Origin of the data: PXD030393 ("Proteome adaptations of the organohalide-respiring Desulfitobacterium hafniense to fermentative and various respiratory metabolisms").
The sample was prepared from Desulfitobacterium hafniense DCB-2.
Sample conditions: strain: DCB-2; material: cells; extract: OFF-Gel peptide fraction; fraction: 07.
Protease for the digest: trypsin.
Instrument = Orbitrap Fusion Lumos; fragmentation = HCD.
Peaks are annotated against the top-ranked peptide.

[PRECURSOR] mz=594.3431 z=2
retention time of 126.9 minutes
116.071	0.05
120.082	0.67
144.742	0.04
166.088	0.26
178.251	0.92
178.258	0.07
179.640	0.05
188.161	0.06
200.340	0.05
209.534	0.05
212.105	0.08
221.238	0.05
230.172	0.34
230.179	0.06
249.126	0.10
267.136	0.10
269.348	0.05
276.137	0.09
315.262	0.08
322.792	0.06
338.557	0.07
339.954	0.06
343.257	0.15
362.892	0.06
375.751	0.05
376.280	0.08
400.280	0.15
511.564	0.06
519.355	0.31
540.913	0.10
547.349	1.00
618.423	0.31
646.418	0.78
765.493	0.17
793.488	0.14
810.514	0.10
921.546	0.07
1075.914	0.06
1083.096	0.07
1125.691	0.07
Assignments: 166.09 (y1 +F); 267.14 (y2 +T); 343.26 (b1 +(tmt)-I); 400.28 (b2 +G); 547.35 (b3 +F); 646.42 (b4 +V); 793.49 (b5 +F); 921.55 (b6 +Q); 249.13 (y2-H2O); 315.26 (a1); 519.36 (a3); 618.42 (a4); 765.49 (a5); 276.14 (int(FQ)); 120.08 (F immonium); 230.17 (tag ion)
Ranked matches:
#1 (tmt)-IGFVFQTF | 0.99
Modified residues: a TMT 6/10/11-plex tag on the N-terminus | Peptide ends: one end was not made by the enzyme | Order not shown by the fragments: none